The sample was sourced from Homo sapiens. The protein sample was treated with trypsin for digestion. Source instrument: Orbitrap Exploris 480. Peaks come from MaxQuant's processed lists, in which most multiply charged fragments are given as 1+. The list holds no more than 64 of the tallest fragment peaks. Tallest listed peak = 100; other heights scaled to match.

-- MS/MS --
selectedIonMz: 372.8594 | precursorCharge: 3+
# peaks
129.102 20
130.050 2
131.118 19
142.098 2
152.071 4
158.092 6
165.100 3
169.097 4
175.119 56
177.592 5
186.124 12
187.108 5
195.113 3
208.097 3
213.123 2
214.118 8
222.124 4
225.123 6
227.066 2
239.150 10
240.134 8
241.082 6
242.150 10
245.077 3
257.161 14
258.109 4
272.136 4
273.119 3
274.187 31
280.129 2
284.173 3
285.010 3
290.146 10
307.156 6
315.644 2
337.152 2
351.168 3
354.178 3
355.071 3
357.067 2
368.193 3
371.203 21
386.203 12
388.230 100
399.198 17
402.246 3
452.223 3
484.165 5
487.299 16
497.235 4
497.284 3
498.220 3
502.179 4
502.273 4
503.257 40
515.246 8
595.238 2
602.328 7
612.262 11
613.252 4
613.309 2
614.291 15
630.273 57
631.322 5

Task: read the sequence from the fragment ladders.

Neutral mass 1115.556 Da (precursor m/z 372.8594, 3+).

y series, C-terminal residue first, counted from water plus a proton (19.018):
y1 175.119: +156.101 = R
y2 274.187: +99.068 = V
y3 388.230: +114.043 = N
y4 487.299: +99.069 = V
y5 602.328: +115.029 = D
Subtract the last y ion from the whole peptide (MH+): 514.24 = a gap, not read here

Beginning at a proton (1.007), read the b ions from the N-terminus:
b2 257.161: +256.154 = perhaps K + Q (order unknown)
b3 386.203: +129.042 = E
b4 515.246: +129.043 = E
b5 630.273: +115.027 = D

From these steps alone: [256.154]EEDVNVR.

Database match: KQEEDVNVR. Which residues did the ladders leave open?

- KQ: calculated 256.154, observed 256.154
Whole peptide: calculated 1115.557 Da, measured 1115.556.

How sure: 99%
Peak assignments: y1 (175.12), y2 (274.19), y3 (388.23), y4 (487.30), y5 (602.33), b2 (257.16), b3 (386.20), b4 (515.25), b5 (630.27), b5 2+ (315.64), y1-NH3 (158.09), y3-NH3 (371.20), b2-H2O (239.15), b2-NH3 (240.13), b3-H2O (368.19), b4-H2O (497.24), b4-NH3 (498.22), b5-H2O (612.26), b5-NH3 (613.25), int. VN-CO (186.12), int. VN (214.12), int. ED-H2O (227.07), int. ED (245.08), int. QE (258.11), int. QEED (502.18)